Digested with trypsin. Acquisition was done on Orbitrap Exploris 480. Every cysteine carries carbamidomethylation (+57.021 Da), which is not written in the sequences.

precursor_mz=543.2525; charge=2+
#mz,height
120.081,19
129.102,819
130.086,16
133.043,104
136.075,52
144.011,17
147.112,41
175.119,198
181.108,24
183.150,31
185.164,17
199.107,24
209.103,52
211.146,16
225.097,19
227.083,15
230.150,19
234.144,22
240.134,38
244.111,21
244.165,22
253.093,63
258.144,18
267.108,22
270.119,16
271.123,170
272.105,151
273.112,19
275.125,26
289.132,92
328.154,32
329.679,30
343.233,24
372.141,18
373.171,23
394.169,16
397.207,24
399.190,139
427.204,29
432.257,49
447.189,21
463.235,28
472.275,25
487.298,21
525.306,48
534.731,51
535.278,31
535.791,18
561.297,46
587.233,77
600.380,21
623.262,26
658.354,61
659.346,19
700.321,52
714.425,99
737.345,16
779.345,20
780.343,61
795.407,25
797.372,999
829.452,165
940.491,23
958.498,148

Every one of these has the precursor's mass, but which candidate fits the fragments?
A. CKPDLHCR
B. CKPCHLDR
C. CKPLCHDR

C. The matched b and y ions number 6 for A, 6 for B and 8 for C.

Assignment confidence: near certain, 99%
Fragment assignments: 133.043 a1, 175.119 y1, 183.150 int PL-CO, 211.146 int PL, 225.097 int HD-CO, 253.093 int HD, 271.123 b2-H2O, 272.105 b2-NH3, 289.132 b2, 399.190 y6++, 427.204 y3, 447.189 b7-H2O++, 463.235 y7++, 587.233 y4, 623.262 int PLCHD, 700.321 y5, 780.343 y6-NH3, 797.372 y6